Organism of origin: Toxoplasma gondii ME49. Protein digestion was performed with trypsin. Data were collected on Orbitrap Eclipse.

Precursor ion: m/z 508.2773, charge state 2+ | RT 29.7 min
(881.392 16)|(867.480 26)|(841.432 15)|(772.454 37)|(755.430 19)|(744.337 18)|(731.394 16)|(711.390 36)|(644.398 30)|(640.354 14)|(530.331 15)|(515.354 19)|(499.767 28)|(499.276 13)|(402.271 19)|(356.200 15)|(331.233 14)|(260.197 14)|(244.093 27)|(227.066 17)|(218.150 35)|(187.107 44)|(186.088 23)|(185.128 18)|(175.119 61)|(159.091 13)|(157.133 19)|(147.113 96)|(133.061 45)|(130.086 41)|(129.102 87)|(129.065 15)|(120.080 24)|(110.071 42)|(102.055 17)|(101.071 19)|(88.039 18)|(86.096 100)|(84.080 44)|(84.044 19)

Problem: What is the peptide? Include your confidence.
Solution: DQQEIAAIK (confidence 0.99)

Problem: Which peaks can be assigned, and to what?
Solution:
E-H2O immonium	84.04
K-NH3 immonium	84.08
L/I immonium	86.10
a1	88.04
Q immonium	101.07
E immonium	102.06
y1-H2O	129.10
y1-NH3	130.09
y1	147.11
int IA-CO	157.13
int IA	185.13
b2-NH3	227.07
b2	244.09
y2	260.20
y3	331.23
y4	402.27
y5	515.35
y6	644.40
y7-NH3	755.43
y7	772.45

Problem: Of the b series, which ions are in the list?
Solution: b2.